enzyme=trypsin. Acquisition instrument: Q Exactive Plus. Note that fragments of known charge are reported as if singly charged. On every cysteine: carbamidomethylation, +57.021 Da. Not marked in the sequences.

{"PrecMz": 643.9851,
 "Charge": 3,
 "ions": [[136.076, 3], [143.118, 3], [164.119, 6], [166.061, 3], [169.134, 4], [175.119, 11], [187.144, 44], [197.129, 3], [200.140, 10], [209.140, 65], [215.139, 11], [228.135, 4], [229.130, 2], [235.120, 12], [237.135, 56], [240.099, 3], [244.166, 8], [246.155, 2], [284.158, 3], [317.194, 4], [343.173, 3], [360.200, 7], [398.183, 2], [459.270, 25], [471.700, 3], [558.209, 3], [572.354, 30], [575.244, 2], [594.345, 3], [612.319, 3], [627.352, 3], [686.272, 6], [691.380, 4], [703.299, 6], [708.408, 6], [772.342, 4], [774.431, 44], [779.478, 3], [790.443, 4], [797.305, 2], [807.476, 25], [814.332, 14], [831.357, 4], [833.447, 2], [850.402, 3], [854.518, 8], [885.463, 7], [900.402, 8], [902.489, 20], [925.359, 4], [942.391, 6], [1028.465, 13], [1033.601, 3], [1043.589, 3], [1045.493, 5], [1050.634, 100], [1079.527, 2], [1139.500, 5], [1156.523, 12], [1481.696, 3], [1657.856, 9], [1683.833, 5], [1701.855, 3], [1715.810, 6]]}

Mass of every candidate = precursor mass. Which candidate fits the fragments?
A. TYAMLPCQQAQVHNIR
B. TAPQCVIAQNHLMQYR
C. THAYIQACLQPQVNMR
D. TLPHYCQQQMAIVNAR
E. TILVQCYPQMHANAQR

Select D (TLPHYCQQQMAIVNAR). Ion matches (b and y): 2 for A, 1 for B, 1 for C, 15 for D and 3 for E.

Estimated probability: 0.99
Matched peaks: {"175.119": "y(1)", "246.155": "y(2)", "360.200": "y(3)", "459.270": "y(4)", "572.354": "y(5)", "774.431": "y(7)", "902.489": "y(8)", "1481.696": "y(12)", "1715.810": "y(14)", "215.139": "b(2)", "612.319": "b(5)", "772.342": "b(6)", "900.402": "b(7)", "1028.465": "b(8)", "1156.523": "b(9)", "229.130": "y(2)-NH3", "343.173": "y(3)-NH3", "885.463": "y(8)-NH3", "197.129": "b(2)-H2O", "1139.500": "b(9)-NH3", "187.144": "a(2)", "398.183": "internal PHY", "558.209": "internal PHYC", "686.272": "internal PHYCQ", "814.332": "internal PHYCQQ", "136.076": "imm Y"}